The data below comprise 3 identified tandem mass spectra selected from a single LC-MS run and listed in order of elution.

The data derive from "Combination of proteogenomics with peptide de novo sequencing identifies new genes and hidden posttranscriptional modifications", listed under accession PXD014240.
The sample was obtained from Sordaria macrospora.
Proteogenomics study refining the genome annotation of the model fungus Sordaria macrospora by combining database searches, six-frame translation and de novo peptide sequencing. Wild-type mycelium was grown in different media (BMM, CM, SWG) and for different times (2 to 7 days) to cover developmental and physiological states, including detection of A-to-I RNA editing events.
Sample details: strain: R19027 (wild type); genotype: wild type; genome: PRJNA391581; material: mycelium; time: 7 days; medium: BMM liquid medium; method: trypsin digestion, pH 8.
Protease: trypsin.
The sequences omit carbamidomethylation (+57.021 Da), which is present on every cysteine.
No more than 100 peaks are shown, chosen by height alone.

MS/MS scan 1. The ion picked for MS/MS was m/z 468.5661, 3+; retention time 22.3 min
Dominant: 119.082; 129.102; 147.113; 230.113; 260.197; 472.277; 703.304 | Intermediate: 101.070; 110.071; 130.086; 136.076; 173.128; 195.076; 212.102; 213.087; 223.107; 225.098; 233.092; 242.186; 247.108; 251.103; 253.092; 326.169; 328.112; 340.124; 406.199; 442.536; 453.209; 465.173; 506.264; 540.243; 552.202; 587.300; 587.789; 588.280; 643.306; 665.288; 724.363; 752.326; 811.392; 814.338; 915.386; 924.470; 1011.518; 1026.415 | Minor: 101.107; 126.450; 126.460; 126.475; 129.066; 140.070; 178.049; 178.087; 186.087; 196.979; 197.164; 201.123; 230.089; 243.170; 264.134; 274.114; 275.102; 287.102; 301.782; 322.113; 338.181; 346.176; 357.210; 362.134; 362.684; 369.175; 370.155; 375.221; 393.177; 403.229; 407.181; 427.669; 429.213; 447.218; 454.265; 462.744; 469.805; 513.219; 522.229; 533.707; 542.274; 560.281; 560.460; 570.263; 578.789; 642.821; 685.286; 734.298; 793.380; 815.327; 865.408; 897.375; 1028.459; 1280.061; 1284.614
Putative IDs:
  TQYSLSHDPDLK: 0.99
Precursor mass error: +2.6 ppm; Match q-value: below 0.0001
Peak labels:
101.07: imm(Q)
101.11: imm(K)
110.07: imm(H)
129.10: y1-H2O
130.09: y1-NH3
136.08: imm(Y)
147.11: y1
173.13: internal-SL-CO
201.12: internal-SL
212.10: b2-H2O
213.09: b2-NH3
223.11: internal-YS-CO
225.10: internal-SH
230.11: b2
233.09: internal-YS-H2O
242.19: y2-H2O
243.17: y2-NH3
251.10: internal-YS
253.09: internal-HD
260.20: y2
322.11: internal-SHD-H2O
326.17: internal-PDL
328.11: internal-DPD
338.18: internal-LSH
340.12: internal-SHD
357.21: y3-H2O
362.68: y6++
375.22: y3
393.18: b3
406.20: y7++
453.21: internal-LSHD
454.27: y4-H2O
462.74: y8++
465.17: internal-HDPD
472.28: y4
506.26: y9++
578.79: y10-H2O++
587.30: y5
587.79: y10++
642.82: y11-H2O++
643.31: y11-NH3++
724.36: y6
793.38: y7-H2O
811.39: y7
915.39: b8-NH3
924.47: y8
1011.52: y9
1284.61: y11-H2O

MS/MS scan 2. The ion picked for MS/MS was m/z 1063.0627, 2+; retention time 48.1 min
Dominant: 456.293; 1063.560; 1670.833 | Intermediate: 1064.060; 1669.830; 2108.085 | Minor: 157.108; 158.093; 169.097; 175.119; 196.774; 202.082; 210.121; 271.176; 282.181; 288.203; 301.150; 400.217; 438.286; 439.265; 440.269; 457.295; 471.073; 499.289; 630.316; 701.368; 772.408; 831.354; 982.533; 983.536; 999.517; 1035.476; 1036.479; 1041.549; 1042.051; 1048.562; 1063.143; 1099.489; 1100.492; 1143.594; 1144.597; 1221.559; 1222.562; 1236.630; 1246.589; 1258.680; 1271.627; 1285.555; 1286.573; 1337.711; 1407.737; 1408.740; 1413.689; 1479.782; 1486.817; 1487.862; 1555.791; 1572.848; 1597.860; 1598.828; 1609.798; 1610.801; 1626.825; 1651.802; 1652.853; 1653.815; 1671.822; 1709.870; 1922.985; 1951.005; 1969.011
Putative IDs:
  SNVVVMAATNRPNSIDPALR: 0.90
Precursor mass error: -0.1 ppm; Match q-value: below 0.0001
Peak labels:
157.11: y1-H2O
158.09: y1-NH3
169.10: internal-PA
175.12: y1
202.08: b2
271.18: y2-NH3
282.18: internal-PAL
288.20: y2
301.15: b3
400.22: b4
439.27: y4-NH3
440.27: y4-NH3 13C
456.29: y4
457.30: y4 13C
499.29: b5
701.37: b7
772.41: b8
982.53: y9
983.54: y9 13C
1143.59: b11
1144.60: b11 13C
1407.74: y13-NH3
1408.74: y13-NH3 13C
1609.80: y15-NH3
1610.80: y15-NH3 13C
1626.83: y15
1669.83: b16
1670.83: b16 13C
1671.82: b16 13C2
1951.01: b19

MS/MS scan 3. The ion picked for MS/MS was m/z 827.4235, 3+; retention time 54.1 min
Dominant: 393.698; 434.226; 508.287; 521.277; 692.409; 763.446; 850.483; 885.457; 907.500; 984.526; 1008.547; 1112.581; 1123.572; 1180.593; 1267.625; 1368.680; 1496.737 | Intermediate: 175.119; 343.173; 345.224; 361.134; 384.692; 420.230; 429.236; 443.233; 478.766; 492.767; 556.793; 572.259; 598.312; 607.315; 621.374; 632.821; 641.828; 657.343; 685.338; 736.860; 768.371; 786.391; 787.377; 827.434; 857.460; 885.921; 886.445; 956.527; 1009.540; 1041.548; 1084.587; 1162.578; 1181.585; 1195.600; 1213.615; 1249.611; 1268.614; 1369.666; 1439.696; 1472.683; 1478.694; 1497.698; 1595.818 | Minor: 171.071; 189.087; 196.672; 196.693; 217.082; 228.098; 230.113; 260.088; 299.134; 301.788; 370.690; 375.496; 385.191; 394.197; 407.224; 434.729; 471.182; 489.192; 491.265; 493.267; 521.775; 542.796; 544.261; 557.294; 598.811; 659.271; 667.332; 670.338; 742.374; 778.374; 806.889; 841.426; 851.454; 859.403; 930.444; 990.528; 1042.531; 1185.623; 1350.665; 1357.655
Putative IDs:
  DRYHLTVVGATSGDTGSAAIYGLR: 0.99
Precursor mass error: +1.3 ppm; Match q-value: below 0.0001
Peak labels:
175.12: y1
189.09: internal-TS
217.08: internal-DT
230.11: internal-GAT
260.09: internal-SGD
343.17: b5++
345.22: y3
361.13: internal-TSGD
384.69: b6-H2O++
385.19: b6-H2O++ 13C
393.70: b6++
394.20: b6++ 13C
434.23: b7-H2O++
434.73: b7-H2O++ 13C
443.23: b7++
491.27: y4-NH3
492.77: b8++
493.27: b8++ 13C
508.29: y4
521.28: b9++
521.78: b9++ 13C
544.26: a4
556.79: b10++
557.29: b10++ 13C
572.26: b4
598.31: b11-H2O++
598.81: b11-H2O++ 13C
607.32: b11++
621.37: y5
641.83: b12-H2O++
657.34: a5
667.33: b5-H2O
670.34: b13-H2O++
685.34: b5
692.41: y6
736.86: b14++
763.45: y7
768.37: b6-H2O
778.37: b15-H2O++
786.39: b6
787.38: b15++
806.89: b16-H2O++
850.48: y8
857.46: a7
859.40: b17++
885.46: b7
885.92: b18-H2O++
907.50: y9
930.44: b19++
956.53: a8
984.53: b8
990.53: y10-H2O
1008.55: y10
1041.55: b9
1084.59: a10
1112.58: b10
1123.57: y11
1162.58: y12-H2O
1180.59: y12
1249.61: y13-H2O
1267.63: y13
1350.67: y14-H2O
1368.68: y14
1439.70: y15
1496.74: y16
1595.82: y17